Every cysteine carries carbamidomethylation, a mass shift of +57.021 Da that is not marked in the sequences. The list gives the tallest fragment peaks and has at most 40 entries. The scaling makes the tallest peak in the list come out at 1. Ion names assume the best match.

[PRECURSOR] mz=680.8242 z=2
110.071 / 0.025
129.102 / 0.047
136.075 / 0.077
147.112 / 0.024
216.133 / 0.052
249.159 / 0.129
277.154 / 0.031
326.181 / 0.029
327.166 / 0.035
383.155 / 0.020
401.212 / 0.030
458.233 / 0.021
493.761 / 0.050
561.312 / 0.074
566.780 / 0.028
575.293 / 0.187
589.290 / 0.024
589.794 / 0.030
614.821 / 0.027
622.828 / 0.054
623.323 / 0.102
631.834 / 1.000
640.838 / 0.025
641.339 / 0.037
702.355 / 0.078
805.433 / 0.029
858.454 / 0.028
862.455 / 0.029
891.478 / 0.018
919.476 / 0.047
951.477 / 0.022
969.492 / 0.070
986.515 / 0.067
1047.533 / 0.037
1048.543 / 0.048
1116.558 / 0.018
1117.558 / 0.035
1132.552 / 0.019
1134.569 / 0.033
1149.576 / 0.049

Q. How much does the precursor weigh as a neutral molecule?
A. Take the m/z, subtract 1.00728, multiply what remains by 2, and you get 1359.634 Da.

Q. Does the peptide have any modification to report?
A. Yep: phosphorylation on S10.

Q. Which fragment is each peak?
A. y1 +K at 147.112, b2 +IY at 277.154, b4 +QR at 561.312, b6 +PF at 805.433, b7 +G at 862.455, b8 +G at 919.476, b9 +Q at 1047.533, y1-H2O at 129.102, y2-H3PO4 at 216.133, y4-H3PO4 at 401.212, y5-H3PO4 at 458.233, y7-H3PO4 at 702.355, y8-H3PO4 at 858.454, y9-H3PO4 at 986.515, y9-H3PO4 2+ at 493.761, y10-H3PO4 at 1149.576, y10-H3PO4 2+ at 575.293, b5-NH3 at 641.339, b10-H3PO4 at 1116.558, a2 at 249.159, a8 at 891.478, p-H3PO4 2+ at 631.834, immonium Y at 136.075, b9 M+1 at 1048.543

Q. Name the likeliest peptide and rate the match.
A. IYQRPFGGQS(+79.97)K
Conf.: almost certain

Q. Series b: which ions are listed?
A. b2, b4, b6, b7, b8 and b9.

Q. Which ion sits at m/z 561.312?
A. mz=561.312; ion=b4; description=the first 4 residues (IYQR), charge 1+